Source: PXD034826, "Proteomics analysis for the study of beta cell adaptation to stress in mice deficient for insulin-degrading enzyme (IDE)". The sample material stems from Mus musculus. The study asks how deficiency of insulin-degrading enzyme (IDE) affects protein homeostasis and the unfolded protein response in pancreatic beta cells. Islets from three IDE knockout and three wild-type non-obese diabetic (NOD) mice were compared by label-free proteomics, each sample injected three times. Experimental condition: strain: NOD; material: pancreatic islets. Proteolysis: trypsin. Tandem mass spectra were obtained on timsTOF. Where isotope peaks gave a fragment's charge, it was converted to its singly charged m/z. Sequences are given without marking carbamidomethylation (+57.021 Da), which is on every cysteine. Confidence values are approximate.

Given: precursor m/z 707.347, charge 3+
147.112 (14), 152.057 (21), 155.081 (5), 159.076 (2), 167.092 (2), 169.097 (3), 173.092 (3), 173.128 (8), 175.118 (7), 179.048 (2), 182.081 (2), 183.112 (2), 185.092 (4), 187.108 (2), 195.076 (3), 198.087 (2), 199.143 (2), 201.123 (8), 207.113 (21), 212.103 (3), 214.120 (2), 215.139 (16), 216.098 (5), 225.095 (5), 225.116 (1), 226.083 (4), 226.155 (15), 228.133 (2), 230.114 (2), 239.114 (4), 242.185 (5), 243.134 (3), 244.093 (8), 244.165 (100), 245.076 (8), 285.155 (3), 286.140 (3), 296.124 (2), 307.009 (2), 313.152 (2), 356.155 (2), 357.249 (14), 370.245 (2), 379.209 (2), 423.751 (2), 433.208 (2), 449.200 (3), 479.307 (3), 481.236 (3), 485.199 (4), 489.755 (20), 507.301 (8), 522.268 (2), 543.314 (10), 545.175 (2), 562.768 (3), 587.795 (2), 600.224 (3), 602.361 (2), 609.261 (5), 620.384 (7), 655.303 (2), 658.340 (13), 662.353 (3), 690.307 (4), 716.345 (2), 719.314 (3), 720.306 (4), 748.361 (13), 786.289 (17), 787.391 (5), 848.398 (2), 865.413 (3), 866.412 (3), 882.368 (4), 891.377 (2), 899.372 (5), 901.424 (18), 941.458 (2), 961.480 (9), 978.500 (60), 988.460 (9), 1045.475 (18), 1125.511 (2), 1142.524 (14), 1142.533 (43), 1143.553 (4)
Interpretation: IKQHLENDPGSNEDADIPK
Confidence: almost certain, 99%
PTMs: none
Theoretical neutral mass: 2119.0182 Da
Bonds covered: 14 of 18
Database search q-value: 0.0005
Species: Mus musculus
Residues the ladder does not order: I1-K2, E6-D8, A15-D16
Annotation:
ion	m/z
y1	147.112
internal PG	155.081
internal LE-CO	215.139
internal EN-CO	216.098
internal EN-H2O	226.083
y2-H2O	226.155
y4-NH3^2	228.133
b2	242.185
internal LE	243.134
internal EN	244.093
y2	244.165
internal ED	245.076
internal PGSN	356.155
y3	357.249
b3	370.245
internal QHL	379.209
a4	479.307
b8-NH3^2	481.236
internal PGSNE	485.199
b8^2	489.755
b4	507.301
y5	543.314
y11-H2O^2	562.768
internal PGSNED	600.224
b5	620.384
y6	658.340
y7	787.391
y8	901.424
b8-NH3	961.480
b8	978.500
y9	988.460
y10	1045.475
y11-NH3	1125.511
y11	1142.533